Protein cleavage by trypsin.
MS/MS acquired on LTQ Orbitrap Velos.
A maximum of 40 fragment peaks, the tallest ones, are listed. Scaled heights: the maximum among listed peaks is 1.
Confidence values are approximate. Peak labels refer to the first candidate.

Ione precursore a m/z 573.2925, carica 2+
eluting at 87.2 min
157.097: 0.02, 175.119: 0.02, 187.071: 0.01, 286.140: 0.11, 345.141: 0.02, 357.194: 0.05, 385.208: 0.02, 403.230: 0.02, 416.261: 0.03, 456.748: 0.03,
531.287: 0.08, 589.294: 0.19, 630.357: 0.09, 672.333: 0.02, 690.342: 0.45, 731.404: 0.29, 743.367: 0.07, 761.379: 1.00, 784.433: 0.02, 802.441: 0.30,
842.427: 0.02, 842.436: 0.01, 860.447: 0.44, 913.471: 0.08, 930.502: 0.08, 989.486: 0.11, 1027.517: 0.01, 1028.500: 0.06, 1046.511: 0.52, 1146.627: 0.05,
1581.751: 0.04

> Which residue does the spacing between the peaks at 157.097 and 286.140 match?
Delta = 129.043; match: glutamate (E) (residue mass 129.043).

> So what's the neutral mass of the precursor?
It comes to 1144.570 Da, via (m/z − 1.00728) × 2.

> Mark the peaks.
y1 = 175.119, y3 = 403.230, y5 = 589.294, y6 = 690.342, y7 = 761.379, y8 = 860.447, y9 = 989.486, y10 = 1046.511, b2 = 157.097, b3 = 286.140, b4 = 385.208, b9 = 842.427, y6-18 = 672.333, y8-18 = 842.436, y10-18 = 1028.500, internal-GE = 187.071

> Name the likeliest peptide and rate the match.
{"VGEVATGEVER": "99%"}
Further peaks fit a co-eluting peptide: TDQATVDQIR (2+, m/z 573.79): b3 = 345.141, y3 = 416.261, y4 = 531.287, y5 = 630.357, y6 = 731.404, y7 = 802.441, y8 = 930.502